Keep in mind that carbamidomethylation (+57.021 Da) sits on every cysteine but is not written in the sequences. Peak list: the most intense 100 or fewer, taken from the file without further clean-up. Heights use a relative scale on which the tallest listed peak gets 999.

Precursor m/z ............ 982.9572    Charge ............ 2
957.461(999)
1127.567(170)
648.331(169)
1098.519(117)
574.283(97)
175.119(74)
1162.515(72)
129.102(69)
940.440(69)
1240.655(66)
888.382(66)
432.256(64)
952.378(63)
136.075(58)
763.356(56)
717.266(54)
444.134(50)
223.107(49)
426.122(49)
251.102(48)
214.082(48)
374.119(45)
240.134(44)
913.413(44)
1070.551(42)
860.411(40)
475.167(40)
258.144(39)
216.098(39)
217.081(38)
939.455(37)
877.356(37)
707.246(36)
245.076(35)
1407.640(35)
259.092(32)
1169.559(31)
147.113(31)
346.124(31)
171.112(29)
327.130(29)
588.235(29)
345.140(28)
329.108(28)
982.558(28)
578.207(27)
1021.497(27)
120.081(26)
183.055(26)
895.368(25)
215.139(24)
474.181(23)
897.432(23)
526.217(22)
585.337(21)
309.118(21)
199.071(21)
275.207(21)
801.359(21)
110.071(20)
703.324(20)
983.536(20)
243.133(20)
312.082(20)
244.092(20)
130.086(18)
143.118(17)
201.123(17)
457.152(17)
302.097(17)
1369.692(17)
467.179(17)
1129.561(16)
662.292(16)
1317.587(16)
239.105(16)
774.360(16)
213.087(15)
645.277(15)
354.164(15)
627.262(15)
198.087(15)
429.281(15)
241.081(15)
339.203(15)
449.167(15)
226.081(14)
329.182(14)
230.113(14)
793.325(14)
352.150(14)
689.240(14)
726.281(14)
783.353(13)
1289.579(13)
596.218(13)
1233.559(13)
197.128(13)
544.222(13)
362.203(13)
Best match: SYTDEELGIPPDSEGSLR, probability 99%
Mods: none
Intensity explained: 60%
Backbone bonds with an ion: 13 of 17
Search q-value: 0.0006
Species: Spodoptera frugiperda
Neutral mass: 1963.900 Da
Residues the ladder does not order: S1-Y2, S13-E14, G15-L17
Annotated peaks:
y1+: 175.12
y4+: 432.26
y6+: 648.33
y7+: 763.36
y8+: 860.41
y9+: 957.46
y10+: 1070.55
y11+: 1127.57
y12+: 1240.66
y13+: 1369.69
b2+: 251.10
b3+: 352.15
b4+: 467.18
b5+: 596.22
b8+: 895.37
b12+: 1317.59
y9-NH3+: 940.44
b4-H2O+: 449.17
b5-H2O+: 578.21
b6-H2O+: 707.25
b8-H2O+: 877.36
a2+: 223.11
LG-CO internal: 143.12
LG internal: 171.11
TD-H2O internal: 199.07
SL internal: 201.12
PD internal: 213.09
EL-CO internal: 215.14
TD internal: 217.08
GSL-H2O internal: 240.13
EE-H2O internal: 241.08
EL internal: 243.13
DE internal: 245.08
GSL internal: 258.14
EE internal: 259.09
TDE internal: 346.12
DEE internal: 374.12
TDEE internal: 475.17
PPDSE internal: 526.22
imm. Y: 136.08

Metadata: The study covers Spodoptera frugiperda and Trichoplusia ni. Digestion protease: trypsin. Fragment peaks have been charge-reduced to 1+ wherever their charge could be determined.